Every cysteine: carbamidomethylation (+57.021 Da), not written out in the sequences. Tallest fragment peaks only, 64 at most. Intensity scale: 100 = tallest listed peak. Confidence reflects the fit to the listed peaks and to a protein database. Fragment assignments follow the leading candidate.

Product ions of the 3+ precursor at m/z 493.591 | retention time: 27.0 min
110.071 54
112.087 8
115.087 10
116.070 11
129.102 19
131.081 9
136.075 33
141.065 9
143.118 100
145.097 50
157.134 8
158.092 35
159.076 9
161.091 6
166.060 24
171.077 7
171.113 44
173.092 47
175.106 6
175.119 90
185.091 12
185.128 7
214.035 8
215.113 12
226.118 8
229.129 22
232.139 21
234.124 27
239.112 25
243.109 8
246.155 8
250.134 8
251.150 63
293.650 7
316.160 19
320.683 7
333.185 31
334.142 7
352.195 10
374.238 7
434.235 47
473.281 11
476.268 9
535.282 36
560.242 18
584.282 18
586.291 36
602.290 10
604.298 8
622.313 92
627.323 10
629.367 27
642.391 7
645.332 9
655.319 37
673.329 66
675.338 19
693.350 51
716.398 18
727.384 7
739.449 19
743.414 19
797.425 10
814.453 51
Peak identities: {"y1 +R": 175.119, "y2 +G": 232.139, "y3 +T": 333.185, "y4 +T": 434.235, "y5 +T": 535.282, "y6 +S": 622.313, "y7 +A": 693.350, "b2 +IH": 251.150, "b3 +T": 352.195, "b5 +SY": 602.290, "b6 +A": 673.329, "y1-NH3": 158.092, "y2-NH3": 215.113, "y3-NH3": 316.160, "y6-H2O": 604.298, "y7-H2O": 675.338, "b5-H2O": 584.282, "b6-H2O": 655.319, "a6": 645.332, "internal-AS-CO": 131.081, "internal-AS-H2O": 141.065, "internal-AL-CO": 157.134, "internal-AS": 159.076, "internal-AL": 185.128, "internal-HT": 239.112, "Imm-H": 110.071, "Imm-R-NH3": 112.087, "Imm-Y": 136.075}
Possible peptides: {"IHTSYALASTTTGR": 0.99}
Calculated monoisotopic mass: 1477.7525 Da | Explained intensity: 55% | Backbone bonds with an ion: 11 of 13 | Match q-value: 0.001 | Source protein: DNA polymerase I (polA, A0A1I7NPU7) | Neutral mass: 1477.751 Da | Stretches of unproven order: I1-H2, S4-Y5

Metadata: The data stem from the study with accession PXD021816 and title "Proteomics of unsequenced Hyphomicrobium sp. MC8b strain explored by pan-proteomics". The material is from Hyphomicrobium sp. MC8b. Sample conditions: strain: MC8b; material: cells; medium: mineral minimal medium; time: exponential phase; genome: PRJEB40967. Protein digestion was performed with trypsin. MS instrument: Q Exactive HF.